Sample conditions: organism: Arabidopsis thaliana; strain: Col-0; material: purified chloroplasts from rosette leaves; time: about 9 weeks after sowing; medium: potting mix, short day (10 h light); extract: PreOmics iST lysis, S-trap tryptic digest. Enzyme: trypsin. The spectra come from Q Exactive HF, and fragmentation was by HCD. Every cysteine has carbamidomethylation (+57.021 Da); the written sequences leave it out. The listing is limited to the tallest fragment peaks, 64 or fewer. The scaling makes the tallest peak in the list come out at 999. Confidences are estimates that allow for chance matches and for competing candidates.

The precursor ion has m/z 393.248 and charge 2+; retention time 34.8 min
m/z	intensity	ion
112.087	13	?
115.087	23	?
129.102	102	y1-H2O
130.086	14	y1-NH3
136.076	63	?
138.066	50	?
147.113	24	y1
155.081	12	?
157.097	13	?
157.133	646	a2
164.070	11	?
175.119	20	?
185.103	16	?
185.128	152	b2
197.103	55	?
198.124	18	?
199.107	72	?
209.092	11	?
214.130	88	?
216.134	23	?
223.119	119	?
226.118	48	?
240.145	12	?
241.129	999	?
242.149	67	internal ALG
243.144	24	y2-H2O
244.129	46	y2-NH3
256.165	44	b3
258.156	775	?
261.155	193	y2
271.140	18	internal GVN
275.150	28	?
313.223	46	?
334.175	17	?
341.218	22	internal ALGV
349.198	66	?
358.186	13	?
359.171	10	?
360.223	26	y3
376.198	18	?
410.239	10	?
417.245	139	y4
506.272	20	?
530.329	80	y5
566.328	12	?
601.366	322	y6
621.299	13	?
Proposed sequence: AIALGVNK - firm
Mods: none; Molecular formula: C35H64N10O10; Bonds covered: 6 of 7; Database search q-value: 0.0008; Residues the ladder does not order: A1-I2